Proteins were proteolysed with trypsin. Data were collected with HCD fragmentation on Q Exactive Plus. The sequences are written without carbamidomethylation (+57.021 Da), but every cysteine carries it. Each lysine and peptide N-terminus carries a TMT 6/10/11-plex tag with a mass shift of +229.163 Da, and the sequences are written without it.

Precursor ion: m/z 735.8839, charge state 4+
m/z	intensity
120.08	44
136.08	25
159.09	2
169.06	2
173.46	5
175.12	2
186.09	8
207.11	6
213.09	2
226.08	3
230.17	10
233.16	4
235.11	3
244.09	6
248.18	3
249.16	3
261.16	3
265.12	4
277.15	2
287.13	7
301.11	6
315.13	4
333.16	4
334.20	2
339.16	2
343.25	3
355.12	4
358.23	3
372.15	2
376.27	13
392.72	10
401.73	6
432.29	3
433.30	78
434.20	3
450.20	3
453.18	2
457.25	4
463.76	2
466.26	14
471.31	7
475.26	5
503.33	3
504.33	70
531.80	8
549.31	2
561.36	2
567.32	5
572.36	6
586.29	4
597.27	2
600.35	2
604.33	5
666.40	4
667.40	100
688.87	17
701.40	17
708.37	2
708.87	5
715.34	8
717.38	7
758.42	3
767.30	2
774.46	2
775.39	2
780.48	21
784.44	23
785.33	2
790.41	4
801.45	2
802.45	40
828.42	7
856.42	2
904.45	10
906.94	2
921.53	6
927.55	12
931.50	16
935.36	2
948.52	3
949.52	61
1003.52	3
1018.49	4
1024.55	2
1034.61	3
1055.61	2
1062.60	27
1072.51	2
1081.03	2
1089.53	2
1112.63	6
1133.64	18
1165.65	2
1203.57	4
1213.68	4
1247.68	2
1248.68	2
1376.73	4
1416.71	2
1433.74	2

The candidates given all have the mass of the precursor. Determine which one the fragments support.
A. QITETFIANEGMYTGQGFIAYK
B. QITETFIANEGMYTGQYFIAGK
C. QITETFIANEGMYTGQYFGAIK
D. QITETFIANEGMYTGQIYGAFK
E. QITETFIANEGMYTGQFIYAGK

E fits best.

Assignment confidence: high
What each peak is:
ion	m/z
imm F	120.08
imm Y	136.08
internal AN	186.09
internal YA-CO	207.11
internal NE-H2O	226.08
whole tag	230.17
internal FI-CO	233.16
internal YA	235.11
internal NE	244.09
internal IY-CO	249.16
internal FI	261.16
internal YT	265.12
internal IY	277.15
internal TGQ	287.13
internal NEG	301.11
internal ANE	315.13
internal GQF	333.16
y4^2	334.20
b1	358.23
internal ANEG	372.15
y1	376.27
y2	433.30
internal TGQF	434.20
internal YTGQ	450.20
internal GMYT	453.18
b2	471.31
y3	504.33
b3	572.36
y4	667.40
b4	701.40
a5	774.46
y5	780.48
b5-H2O	784.44
b5	802.45
y14^2	904.45
a6	921.53
y6	927.55
b6-H2O	931.50
b6	949.52
a7	1034.61
y7	1055.61
b7	1062.60
y8	1112.63
b8	1133.64
y9	1213.68
b9	1247.68
b9+i	1248.68
b10	1376.73
b11-NH3	1416.71
b11	1433.74